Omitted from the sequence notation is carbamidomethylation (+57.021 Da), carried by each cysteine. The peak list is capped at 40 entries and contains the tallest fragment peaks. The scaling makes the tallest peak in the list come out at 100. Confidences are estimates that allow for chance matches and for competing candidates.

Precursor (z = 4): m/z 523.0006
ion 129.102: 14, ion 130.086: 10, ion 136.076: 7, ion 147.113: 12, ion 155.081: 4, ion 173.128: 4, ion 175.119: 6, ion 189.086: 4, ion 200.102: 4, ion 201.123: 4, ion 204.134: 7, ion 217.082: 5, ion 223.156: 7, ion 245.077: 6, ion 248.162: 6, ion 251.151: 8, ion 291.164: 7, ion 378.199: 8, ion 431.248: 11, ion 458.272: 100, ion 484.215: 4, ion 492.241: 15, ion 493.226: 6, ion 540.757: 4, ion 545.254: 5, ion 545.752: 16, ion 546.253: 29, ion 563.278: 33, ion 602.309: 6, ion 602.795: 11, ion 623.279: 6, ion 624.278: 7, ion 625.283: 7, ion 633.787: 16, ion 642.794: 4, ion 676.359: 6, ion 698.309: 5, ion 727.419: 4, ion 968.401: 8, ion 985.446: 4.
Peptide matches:
1. QAQQERDELADEIANSSGK, probability 99%
Modifications: none; Calculated monoisotopic mass: 2087.9720 Da; Precursor mass error: +0.6 ppm; Explained intensity: 49%; Bond coverage: 11 of 18; Taxon: Homo sapiens
Fragment matches:
ion 129.102: 14 <y1-18>, ion 130.086: 10 <y1-17>, ion 136.076: 7 <n/a>, ion 147.113: 12 <y1>, ion 155.081: 4 <n/a>, ion 173.128: 4 <n/a>, ion 175.119: 6 <n/a>, ion 189.086: 4 <n/a>, ion 200.102: 4 <b2>, ion 201.123: 4 <n/a>, ion 204.134: 7 <y2>, ion 217.082: 5 <internal DE-28>, ion 223.156: 7 <n/a>, ion 245.077: 6 <internal DE>, ion 248.162: 6 <n/a>, ion 251.151: 8 <n/a>, ion 291.164: 7 <y3>, ion 378.199: 8 <y4>, ion 431.248: 11 <n/a>, ion 458.272: 100 <n/a>, ion 484.215: 4 <b8-18^2>, ion 492.241: 15 <y5>, ion 493.226: 6 <b8^2>, ion 540.757: 4 <b9-18^2>, ion 545.254: 5 <y15^3>, ion 545.752: 16 <n/a>, ion 546.253: 29 <y6-17>, ion 563.278: 33 <y6>, ion 602.309: 6 <n/a>, ion 602.795: 11 <n/a>, ion 623.279: 6 <n/a>, ion 624.278: 7 <n/a>, ion 625.283: 7 <n/a>, ion 633.787: 16 <b11-18^2>, ion 642.794: 4 <b11^2>, ion 676.359: 6 <y7>, ion 698.309: 5 <b12-18^2>, ion 727.419: 4 <n/a>, ion 968.401: 8 <b8-17>, ion 985.446: 4 <b8>.

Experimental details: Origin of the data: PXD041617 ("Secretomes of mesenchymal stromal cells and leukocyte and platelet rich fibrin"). The sample was sourced from Homo sapiens. Digest: trypsin. MS2 spectra: HCD, acquired on LTQ Orbitrap Elite.